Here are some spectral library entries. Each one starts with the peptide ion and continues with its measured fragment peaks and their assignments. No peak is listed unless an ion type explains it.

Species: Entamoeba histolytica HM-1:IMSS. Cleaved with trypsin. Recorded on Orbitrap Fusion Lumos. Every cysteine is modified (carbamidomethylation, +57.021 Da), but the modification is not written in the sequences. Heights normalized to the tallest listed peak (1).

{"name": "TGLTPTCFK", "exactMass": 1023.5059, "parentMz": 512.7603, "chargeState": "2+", "peaks": [[120.081, 0.167, "imm F"], [129.102, 0.205, "y1-H2O"], [130.086, 0.097, "y1-NH3"], [131.081, 0.144, "a2"], [133.043, 0.026, "imm C(cam)"], [143.118, 0.069, "GL-CO internal"], [147.113, 0.169, "y1"], [159.076, 0.341, "b2"], [171.113, 0.084, "GL internal"], [181.097, 0.141, "TP-H2O internal"], [187.144, 0.091, "LT-CO internal"], [197.128, 0.048, "LT-H2O internal"], [199.107, 0.056, "TP internal"], [215.139, 0.160, "LT internal"], [244.165, 0.251, "a3"], [254.150, 0.063, "b3-H2O"], [262.086, 0.025, "TC internal"], [272.160, 0.298, "b3"], [294.181, 0.072, "y2"], [326.660, 0.168, "y5^2+"], [341.127, 0.084, "PTC-H2O internal"], [355.197, 0.091, "b4-H2O"], [359.138, 0.107, "PTC internal"], [368.178, 0.066, "y6-H2O^2+"], [373.208, 0.115, "b4"], [377.184, 0.037, "y6^2+"], [424.721, 0.027, "y7-H2O^2+"], [453.231, 0.063, "y8-H2O^2+"], [454.212, 0.190, "y3"], [460.185, 0.027, "TPTC internal"], [503.755, 0.029, "parent-H2O^2+"], [506.207, 0.059, "PTCF internal"], [555.259, 0.159, "y4"], [634.302, 0.096, "y5-H2O"], [652.311, 1.000, "y5"], [735.345, 0.054, "y6-H2O"], [753.359, 0.504, "y6"], [866.442, 0.062, "y7"], [905.455, 0.028, "y8-H2O"], [923.464, 0.104, "y8"]]}
Estimated confidence: confident, 99%

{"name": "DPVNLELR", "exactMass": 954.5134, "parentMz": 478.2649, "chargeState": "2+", "peaks": [[102.055, 0.057, "imm E"], [112.087, 0.019, "imm R-NH3"], [158.092, 0.050, "y1-NH3"], [169.134, 0.172, "PV-CO internal"], [175.119, 0.201, "y1"], [185.092, 0.419, "a2"], [195.076, 0.027, "b2-H2O"], [197.128, 0.092, "PV internal"], [200.139, 0.049, "NL-CO internal"], [213.087, 0.353, "b2"], [214.118, 0.029, "VN internal"], [215.140, 0.041, "LE-CO internal"], [228.134, 0.060, "NL internal"], [243.134, 0.021, "LE internal"], [270.192, 0.024, "y2-H2O"], [271.177, 0.038, "y2-NH3"], [284.160, 0.026, "a3"], [288.203, 0.339, "y2"], [294.145, 0.079, "b3-H2O"], [311.171, 0.115, "PVN internal"], [312.154, 0.097, "b3"], [357.176, 0.036, "NLE internal"], [399.234, 0.030, "y3-H2O"], [412.237, 0.026, "y7-NH3^2+"], [417.245, 0.177, "y3"], [420.751, 0.099, "y7^2+"], [426.200, 0.040, "b4"], [469.752, 0.030, "parent-NH3^2+"], [530.330, 0.197, "y4"], [539.281, 0.020, "b5"], [627.347, 0.126, "y5-NH3"], [644.371, 1.000, "y5"], [726.412, 0.032, "y6-NH3"], [743.440, 0.501, "y6"]]}
Estimated confidence: confident, 99%

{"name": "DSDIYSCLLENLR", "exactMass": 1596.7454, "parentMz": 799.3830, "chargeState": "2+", "peaks": [[158.093, 0.021, "y1-NH3"], [175.072, 0.043, "a2"], [175.119, 0.127, "y1"], [185.056, 0.155, "b2-H2O"], [200.139, 0.013, "NL-CO internal"], [201.123, 0.132, "DI-CO internal"], [203.067, 0.099, "b2"], [215.139, 0.020, "LE-CO internal"], [216.099, 0.018, "EN-CO internal"], [228.135, 0.022, "NL internal"], [229.119, 0.048, "DI internal"], [243.134, 0.018, "LE internal"], [244.093, 0.014, "EN internal"], [249.160, 0.034, "IY-CO internal"], [277.155, 0.032, "IY internal"], [288.203, 0.047, "y2"], [298.141, 0.014, "SDI-H2O internal"], [300.083, 0.482, "b3-H2O"], [316.150, 0.030, "SDI internal"], [318.093, 0.753, "b3"], [357.177, 0.028, "LEN internal"], [361.153, 0.028, "SCL internal"], [385.221, 0.024, "y3-NH3"], [393.123, 0.021, "YSC-H2O internal"], [402.245, 0.163, "y3"], [403.183, 0.166, "a4"], [411.132, 0.018, "YSC internal"], [413.169, 0.023, "b4-H2O"], [431.178, 0.152, "b4"], [513.279, 0.018, "y4-H2O"], [531.289, 0.234, "y4"], [566.245, 0.020, "a5"], [576.231, 0.018, "b5-H2O"], [594.241, 0.024, "b5"], [644.372, 0.223, "y5"], [757.456, 0.165, "y6"], [900.457, 0.016, "y7-NH3"], [917.487, 0.314, "y7"], [986.508, 0.027, "y8-H2O"], [987.502, 0.038, "y8-NH3"], [1004.519, 0.877, "y8"], [1149.569, 0.048, "y9-H2O"], [1167.582, 1.000, "y9"], [1280.667, 0.068, "y10"], [1395.699, 0.024, "y11"]]}
Estimated confidence: confident, 99%